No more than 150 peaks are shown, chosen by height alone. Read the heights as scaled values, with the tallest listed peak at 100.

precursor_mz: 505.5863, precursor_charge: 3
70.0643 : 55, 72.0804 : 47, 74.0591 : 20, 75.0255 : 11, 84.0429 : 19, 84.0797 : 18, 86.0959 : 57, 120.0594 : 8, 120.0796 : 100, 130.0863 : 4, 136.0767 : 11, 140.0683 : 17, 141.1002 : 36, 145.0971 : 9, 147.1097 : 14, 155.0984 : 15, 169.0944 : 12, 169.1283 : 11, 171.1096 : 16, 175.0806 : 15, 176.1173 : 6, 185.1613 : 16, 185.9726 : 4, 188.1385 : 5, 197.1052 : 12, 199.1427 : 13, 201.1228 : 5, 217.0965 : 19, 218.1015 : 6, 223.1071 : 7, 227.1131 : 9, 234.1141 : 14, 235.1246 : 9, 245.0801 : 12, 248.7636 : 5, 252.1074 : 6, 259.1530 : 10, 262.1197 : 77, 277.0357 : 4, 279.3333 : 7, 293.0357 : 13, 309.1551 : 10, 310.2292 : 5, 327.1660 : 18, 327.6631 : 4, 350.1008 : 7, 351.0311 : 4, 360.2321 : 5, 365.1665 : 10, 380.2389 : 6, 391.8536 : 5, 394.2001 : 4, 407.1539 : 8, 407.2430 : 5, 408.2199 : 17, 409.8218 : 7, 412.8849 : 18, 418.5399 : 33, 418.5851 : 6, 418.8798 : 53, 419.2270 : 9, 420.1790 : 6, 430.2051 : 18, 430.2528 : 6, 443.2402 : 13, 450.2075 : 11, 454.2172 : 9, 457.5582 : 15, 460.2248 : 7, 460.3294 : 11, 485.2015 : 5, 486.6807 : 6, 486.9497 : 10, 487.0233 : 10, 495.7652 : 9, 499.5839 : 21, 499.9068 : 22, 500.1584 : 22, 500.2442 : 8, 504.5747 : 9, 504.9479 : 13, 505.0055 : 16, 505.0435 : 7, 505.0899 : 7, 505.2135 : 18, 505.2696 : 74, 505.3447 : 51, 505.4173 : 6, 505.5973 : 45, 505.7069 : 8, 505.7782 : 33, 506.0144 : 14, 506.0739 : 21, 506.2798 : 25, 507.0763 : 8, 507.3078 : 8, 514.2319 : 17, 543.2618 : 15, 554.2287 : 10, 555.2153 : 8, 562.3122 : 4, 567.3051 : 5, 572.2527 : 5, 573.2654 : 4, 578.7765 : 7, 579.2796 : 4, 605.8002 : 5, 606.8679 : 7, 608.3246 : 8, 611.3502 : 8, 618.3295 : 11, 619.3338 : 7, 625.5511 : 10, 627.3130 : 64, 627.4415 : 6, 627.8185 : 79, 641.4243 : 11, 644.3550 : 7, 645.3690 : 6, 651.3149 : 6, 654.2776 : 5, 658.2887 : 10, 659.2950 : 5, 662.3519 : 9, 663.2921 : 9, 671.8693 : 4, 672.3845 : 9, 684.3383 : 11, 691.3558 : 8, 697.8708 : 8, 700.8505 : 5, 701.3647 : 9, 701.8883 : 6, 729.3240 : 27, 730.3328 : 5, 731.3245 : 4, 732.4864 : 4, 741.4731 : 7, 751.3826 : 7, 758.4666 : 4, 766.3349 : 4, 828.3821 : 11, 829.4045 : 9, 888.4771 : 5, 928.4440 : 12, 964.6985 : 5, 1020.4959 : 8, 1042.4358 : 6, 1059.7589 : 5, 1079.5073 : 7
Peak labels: 514.2319: y4+, 658.2887: y6+ +SG, 729.3240: y7+ +A, 365.1665: y7++, 828.3821: y8+ +V, 543.2618: y11++ +GTV, 578.7765: y12++ +A, 627.3130: y13++ +P, 684.3383: y14++ +N, 262.1197: b2+ +FN, 430.2051: b4+ +PA, 554.2287: y5-NH3+, 499.5839: precursor-H2O+++, 499.9068: precursor-NH3+++, 327.1660: internal PAGT, 70.0643: imm. P, 72.0804: imm. V, 74.0591: imm. T, 120.0796: imm. F, 500.2442: precursor-NH3+++ 13C, 579.2796: y12++ 13C, 627.8185: y13++ 13C, 659.2950: y6+ 13C, 730.3328: y7+ 13C
Interpretation: FNPAGTVVASGSHDR (high, 99%)
Molecular formula: C64H99N21O22
Error: +6.4 ppm
Backbone bonds with an ion: 8 of 14
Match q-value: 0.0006
From protein: U5 small nuclear ribonucleoprotein 40 kDa protein (L484_000197, W9SFC3)
Precursor neutral mass: 1513.737 Da
Residues whose order the peaks leave open: G5-V7, S10-G11, S12-R15

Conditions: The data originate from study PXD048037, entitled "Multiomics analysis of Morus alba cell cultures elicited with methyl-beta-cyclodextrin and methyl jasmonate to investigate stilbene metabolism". Sample: Morus alba. Recorded for this sample: material: suspension culture cells; extract: total protein, phenol extraction, tryptic digest. Enzyme: trypsin. Peptides were fragmented with CID and the spectra were recorded on 6550 iFunnel Q-TOF LC/MS.